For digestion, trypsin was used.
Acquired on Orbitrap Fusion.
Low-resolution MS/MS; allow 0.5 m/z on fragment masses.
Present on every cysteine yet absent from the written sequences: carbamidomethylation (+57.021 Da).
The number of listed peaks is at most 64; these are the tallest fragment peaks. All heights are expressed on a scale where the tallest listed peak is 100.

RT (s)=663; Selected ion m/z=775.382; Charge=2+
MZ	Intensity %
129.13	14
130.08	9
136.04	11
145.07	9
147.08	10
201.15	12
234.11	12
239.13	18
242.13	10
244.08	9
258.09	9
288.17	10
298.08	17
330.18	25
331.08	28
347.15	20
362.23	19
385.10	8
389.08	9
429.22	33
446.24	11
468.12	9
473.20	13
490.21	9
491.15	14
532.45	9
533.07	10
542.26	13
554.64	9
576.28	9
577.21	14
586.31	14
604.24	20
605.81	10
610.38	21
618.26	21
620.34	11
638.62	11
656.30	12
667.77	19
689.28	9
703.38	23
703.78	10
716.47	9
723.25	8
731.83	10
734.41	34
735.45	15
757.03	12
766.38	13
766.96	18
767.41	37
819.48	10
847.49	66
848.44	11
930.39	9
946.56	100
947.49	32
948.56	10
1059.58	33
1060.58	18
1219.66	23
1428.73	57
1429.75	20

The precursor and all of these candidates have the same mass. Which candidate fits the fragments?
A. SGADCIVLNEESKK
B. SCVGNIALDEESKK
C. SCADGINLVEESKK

SGADCIVLNEESKK, choice A. Count of matched b and y ions: 17 for A, 10 for B and 9 for C.

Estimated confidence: very strong, 99%
Identified fragments: 147.08: y1; 362.23: y3; 620.34: y5; 734.41: y6; 847.49: y7; 946.56: y8; 1059.58: y9; 1219.66: y10; 610.38: y10(2+); 667.77: y11(2+); 731.83: y13(2+); 145.07: b2; 331.08: b4; 491.15: b5; 604.24: b6; 703.38: b7; 930.39: b9; 129.13: y1-18; 473.20: b5-18; 586.31: b6-18; 576.28: a6; 766.38: precursor-18(2+); 735.45: y6 iso1; 848.44: y7 iso1; 947.49: y8 iso1; 1060.58: y9 iso1